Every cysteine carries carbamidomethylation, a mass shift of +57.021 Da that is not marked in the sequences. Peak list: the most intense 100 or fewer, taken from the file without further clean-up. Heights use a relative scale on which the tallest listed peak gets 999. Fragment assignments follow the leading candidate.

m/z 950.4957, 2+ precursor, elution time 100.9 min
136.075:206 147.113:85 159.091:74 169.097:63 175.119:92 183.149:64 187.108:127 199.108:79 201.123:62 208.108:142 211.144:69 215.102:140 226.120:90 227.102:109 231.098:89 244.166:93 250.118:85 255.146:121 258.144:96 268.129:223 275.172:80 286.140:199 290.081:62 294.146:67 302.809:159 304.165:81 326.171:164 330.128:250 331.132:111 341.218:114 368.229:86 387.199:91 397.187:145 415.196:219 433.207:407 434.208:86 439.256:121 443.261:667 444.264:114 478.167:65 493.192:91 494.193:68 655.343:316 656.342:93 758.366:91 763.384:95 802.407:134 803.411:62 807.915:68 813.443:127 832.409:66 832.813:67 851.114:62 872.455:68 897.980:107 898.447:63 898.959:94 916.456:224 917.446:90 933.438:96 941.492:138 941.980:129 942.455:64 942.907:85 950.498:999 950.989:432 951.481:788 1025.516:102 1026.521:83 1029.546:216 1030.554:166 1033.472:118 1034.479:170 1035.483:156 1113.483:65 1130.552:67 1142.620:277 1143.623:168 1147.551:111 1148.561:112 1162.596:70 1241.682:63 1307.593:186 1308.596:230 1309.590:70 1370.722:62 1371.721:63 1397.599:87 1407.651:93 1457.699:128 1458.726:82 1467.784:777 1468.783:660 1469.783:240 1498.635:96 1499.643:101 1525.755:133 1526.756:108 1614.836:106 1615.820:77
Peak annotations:
mz,ion
147.113,y1
275.172,y2
443.261,y4
655.343,y6
802.407,y7
916.456,y8
1029.546,y9
1142.620,y10
1241.682,y11
1370.722,y12
1467.784,y13
1614.836,y14
807.915,y14^2
286.140,b2
433.207,b3
758.366,b6
898.447,y8-H2O
268.129,b2-H2O
415.196,b3-H2O
258.144,a2
941.492,parent-H2O^2
941.980,parent-NH3^2
950.498,parent^2
169.097,PA internal
199.108,PE-CO internal
227.102,PE internal
326.171,PEV internal
341.218,IIN internal
439.256,PEVI internal
434.208,b3 iso1
444.264,y4 iso1
656.342,y6 iso1
803.411,y7 iso1
1030.554,y9 iso1
1143.623,y10 iso1
1371.721,y12 iso1
1468.783,y13 iso1
1469.783,y13 iso2
Hits:
1. [Acetyl]-DKFPEVIINFPDPAQK (prob. 0.85)
Modifications: acetylation on the N-terminus; Chemical formula: C89H134N20O26; Calculated monoisotopic mass: 1898.9778 Da; Intensity explained: 52%; Bond coverage: 12 of 15; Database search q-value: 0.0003; Protein match: Vigilin (Hdlbp, Q8VDJ3); Species: Mus musculus; Residues whose order the peaks leave open: D1-K2, P11-D12, P13-A14

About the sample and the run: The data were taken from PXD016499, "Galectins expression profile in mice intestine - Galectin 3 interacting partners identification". The sample derives from Mus musculus. Sample conditions: strain: C57BL/6; material: jejunum enterocytes. Digested with trypsin. Fragmentation technique: HCD.